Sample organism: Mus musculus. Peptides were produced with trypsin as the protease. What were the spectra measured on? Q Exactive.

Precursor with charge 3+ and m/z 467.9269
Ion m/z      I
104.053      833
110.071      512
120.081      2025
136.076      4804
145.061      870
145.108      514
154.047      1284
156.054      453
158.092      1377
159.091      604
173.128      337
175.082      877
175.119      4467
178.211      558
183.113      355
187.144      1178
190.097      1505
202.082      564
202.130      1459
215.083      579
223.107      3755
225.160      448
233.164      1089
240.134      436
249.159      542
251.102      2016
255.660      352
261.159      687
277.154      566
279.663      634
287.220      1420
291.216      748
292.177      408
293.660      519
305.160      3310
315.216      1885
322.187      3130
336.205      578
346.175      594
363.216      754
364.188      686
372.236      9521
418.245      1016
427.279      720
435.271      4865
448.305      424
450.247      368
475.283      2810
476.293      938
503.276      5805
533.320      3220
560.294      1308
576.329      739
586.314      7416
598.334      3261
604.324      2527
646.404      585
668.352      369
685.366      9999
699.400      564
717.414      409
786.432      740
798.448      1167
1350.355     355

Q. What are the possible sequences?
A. {"(itraq4)-GLGMTLSYLFR": "confident, 99%"}

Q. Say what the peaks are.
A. 104.053 M immonium; 120.081 F immonium; 136.076 Y immonium; 145.108 tag ion; 158.092 y(1)-NH3; 175.119 y(1); 202.130 b(1); 223.107 internal SY-CO; 233.164 internal LF-CO; 249.159 internal YL-CO; 251.102 internal SY; 261.159 internal LF; 277.154 internal YL; 287.220 a(2); 305.160 y(2)-NH3; 315.216 b(2); 322.187 y(2); 346.175 internal LSY-H2O; 364.188 internal LSY; 372.236 b(3); 418.245 y(3)-NH3; 435.271 y(3); 475.283 a(4); 503.276 b(4); 576.329 a(5); 586.314 b(5)-H2O; 598.334 y(4); 604.324 b(5); 685.366 y(5); 699.400 b(6)-H2O; 717.414 b(6); 786.432 b(7)-H2O; 798.448 y(6)

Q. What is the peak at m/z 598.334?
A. m/z 598.334 = y(4); the last 4 residues (YLFR), charge 1+.

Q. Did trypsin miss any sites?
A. The peptide contains none.

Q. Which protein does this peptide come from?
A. NADH dehydrogenase [ubiquinone] iron-sulfur protein 8, mitochondrial (Ndufs8, Q8K3J1), residues 69 to 79.

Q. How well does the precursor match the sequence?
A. We calculate m/z 467.9275, so the error is -1.4 ppm.